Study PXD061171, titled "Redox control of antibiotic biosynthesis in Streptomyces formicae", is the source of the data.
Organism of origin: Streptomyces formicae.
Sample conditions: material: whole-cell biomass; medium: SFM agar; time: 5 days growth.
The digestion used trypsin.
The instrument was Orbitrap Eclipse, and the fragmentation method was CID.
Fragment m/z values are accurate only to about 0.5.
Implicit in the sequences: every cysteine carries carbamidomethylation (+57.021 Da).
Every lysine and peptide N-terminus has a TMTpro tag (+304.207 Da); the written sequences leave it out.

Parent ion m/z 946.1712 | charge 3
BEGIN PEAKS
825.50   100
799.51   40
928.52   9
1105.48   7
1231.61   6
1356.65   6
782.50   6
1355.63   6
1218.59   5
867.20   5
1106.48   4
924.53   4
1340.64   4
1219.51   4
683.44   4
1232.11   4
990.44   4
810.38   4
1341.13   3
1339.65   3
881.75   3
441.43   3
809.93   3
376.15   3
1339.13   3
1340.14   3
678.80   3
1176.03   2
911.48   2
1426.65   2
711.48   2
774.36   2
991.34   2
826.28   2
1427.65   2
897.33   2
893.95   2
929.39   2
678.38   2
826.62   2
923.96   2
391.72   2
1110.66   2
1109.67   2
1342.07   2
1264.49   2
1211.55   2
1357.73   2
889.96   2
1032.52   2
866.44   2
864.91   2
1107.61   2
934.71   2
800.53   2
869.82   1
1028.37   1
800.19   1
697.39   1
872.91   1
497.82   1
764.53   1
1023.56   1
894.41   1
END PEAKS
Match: APPIVVLDEATAHLDSESEAALQR, 99%
PTMs: only the fixed ones
Elemental formula: C117[13C]7H203N31[15N]2O42
Cleavages seen: 10 of 23
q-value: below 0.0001
Source protein: Lipid A export ATP-binding/permease protein MsbA (KY5_7445, A0A291QLW9)
Residues: 543-566
Organism: Streptomyces formicae
Order taken from the database: P2-I4, V6-E9, A10-T11, S16-E17, S18-R24
Marked peaks:
376.15	b1
678.38	y12^2+
683.44	b4
774.36	y7
782.50	b5
799.51	y15^2+
809.93	b13^2+
990.44	y9
991.34	y9 iso1
1105.48	y10
1106.48	y10 iso1
1218.59	y11
1219.51	y11 iso1
1355.63	y12
1356.65	y12 iso1
1426.65	y13
1427.65	y13 iso1